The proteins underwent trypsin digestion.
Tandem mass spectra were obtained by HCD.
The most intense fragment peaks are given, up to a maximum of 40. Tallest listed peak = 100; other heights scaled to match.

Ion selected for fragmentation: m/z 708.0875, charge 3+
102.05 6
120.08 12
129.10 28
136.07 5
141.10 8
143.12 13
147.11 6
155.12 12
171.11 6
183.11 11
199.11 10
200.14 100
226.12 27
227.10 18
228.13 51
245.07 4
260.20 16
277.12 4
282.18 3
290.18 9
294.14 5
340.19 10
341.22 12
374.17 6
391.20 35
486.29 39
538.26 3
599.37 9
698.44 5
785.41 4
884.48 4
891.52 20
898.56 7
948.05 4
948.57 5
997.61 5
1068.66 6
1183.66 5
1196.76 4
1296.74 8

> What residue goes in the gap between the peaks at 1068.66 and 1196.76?
It works out to 128.10, which fits lysine (K) (residue mass 128.09).

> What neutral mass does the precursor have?
From (m/z − 1.00728) × 3 we get 2121.241 Da.

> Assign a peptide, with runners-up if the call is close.
NIIPTSTGAAKAVSLVLPELK
Probability: 99%

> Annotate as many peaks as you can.
y1 147.11, y2 260.20, y4 486.29, y5 599.37, y6 698.44, y8 898.56, y9 997.61, y10 1068.66, y11 1196.76, y18++ 891.52, y19++ 948.05, b2 228.13, b3 341.22, y1-H2O 129.10, a2 200.14, int AV-CO 143.12, int AV 171.11, int PT 199.11, int PE 227.10, int LPE 340.19, imm. E 102.05

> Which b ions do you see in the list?
b2 and b3.

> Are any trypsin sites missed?
Number missed: 1, directly after K11.

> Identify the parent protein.
Glyceraldehyde-3-phosphate dehydrogenase 1 (gapA, P09124), residues 204 to 224.